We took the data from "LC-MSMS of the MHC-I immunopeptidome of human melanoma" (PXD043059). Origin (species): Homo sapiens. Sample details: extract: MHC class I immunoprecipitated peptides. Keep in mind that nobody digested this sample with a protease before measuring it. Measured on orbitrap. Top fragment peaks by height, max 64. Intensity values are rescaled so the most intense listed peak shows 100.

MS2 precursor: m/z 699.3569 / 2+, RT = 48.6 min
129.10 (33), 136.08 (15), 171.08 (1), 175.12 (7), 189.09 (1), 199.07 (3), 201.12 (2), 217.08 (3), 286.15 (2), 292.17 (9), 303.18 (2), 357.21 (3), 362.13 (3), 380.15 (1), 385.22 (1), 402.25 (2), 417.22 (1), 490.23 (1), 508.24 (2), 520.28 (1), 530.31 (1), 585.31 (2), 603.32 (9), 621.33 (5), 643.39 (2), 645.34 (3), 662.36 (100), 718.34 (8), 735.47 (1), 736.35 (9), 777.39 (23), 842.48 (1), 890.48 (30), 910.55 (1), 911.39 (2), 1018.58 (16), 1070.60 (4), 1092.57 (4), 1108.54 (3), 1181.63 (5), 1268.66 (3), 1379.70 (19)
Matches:
1. ESYKLDPYVQR: 0.99
Mods: none; Elemental formula: C63H96N16O20; Bonds covered: 9 of 10; Order taken from the database: P7-Y8
Fragment assignments: 136.08 -> immonium Y, 175.12 -> y1, 189.09 -> a2, 199.07 -> b2-18, 217.08 -> b2, 286.15 -> y2-17, 292.17 -> int YK, 303.18 -> y2, 357.21 -> int KLD, 362.13 -> b3-18, 380.15 -> b3, 385.22 -> y3-17, 402.25 -> y3, 490.23 -> b4-18, 508.24 -> b4, 520.28 -> int YKLD, 603.32 -> b5-18, 621.33 -> b5, 645.34 -> y5-17, 662.36 -> y5, 718.34 -> b6-18, 736.35 -> b6, 777.39 -> y6, 890.48 -> y7, 1018.58 -> y8, 1181.63 -> y9, 1268.66 -> y10